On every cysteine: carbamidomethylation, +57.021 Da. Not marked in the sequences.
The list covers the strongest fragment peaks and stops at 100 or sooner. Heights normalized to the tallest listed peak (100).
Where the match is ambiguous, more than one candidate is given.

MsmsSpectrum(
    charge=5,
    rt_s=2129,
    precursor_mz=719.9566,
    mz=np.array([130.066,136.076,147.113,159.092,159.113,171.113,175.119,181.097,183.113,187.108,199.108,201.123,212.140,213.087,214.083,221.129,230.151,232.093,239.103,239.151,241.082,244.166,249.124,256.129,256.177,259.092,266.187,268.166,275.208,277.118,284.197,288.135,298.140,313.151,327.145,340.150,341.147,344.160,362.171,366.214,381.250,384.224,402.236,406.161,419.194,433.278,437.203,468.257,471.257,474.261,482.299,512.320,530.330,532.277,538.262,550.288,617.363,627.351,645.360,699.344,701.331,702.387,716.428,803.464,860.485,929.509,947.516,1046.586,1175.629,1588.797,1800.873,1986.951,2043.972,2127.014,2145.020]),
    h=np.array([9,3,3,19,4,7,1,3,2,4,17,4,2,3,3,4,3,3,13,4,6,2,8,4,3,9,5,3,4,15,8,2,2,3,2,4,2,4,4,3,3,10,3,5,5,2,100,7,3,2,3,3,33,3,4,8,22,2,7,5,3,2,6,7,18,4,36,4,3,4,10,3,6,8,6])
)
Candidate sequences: {"VRPDSSGHGNTRPINPDWGTFEEVSGSVSPGTKK": "99%"}
Calculated monoisotopic mass: 3594.7451 Da | Error: +0.4 ppm | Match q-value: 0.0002 | Order taken from the database: V1-R2, P3-D4, S5-G7, H8-N15, P16-D17, F21-E22, G31-T32
What each peak is: 147.11 [y1]; 275.21 [y2]; 433.28 [y4]; 530.33 [y5]; 617.36 [y6]; 716.43 [y7]; 803.46 [y8]; 402.24 [y8++]; 860.49 [y9]; 947.52 [y10]; 474.26 [y10++]; 1046.59 [y11]; 1175.63 [y12]; 256.18 [b2]; 468.26 [b4]; 699.34 [b7]; 1588.80 [b15]; 1800.87 [b17]; 1986.95 [b18]; 2043.97 [b19]; 2145.02 [b20]; 512.32 [y5-H2O]; 929.51 [y10-H2O]; 239.15 [b2-NH3]; 538.26 [b5-NH3]; 313.15 [b6-NH3++]; 2127.01 [b20-H2O]; 159.11 [internal VS-CO]; 187.11 [internal VS]; 212.14 [internal TK-H2O]; 213.09 [internal PD]; 214.08 [internal SSG-H2O]; 221.13 [internal TF-CO]; 230.15 [internal TK]; 232.09 [internal SSG]; 241.08 [internal EE-H2O]; 249.12 [internal TF]; 256.13 [internal PGT]; 259.09 [internal EE]; 277.12 [internal FE]; 384.22 [internal PGTK]; 406.16 [internal FEE]; 159.09 [imm. W]

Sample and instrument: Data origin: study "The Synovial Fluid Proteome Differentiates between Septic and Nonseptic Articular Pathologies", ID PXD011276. The biological material was derived from Equus caballus. The sample: material: synovial fluid; health: osteoarthritis; extract: ProteoMiner low-abundance protein enrichment, on-bead tryptic digest. Proteolytic enzyme: trypsin. The instrument used was Q Exactive.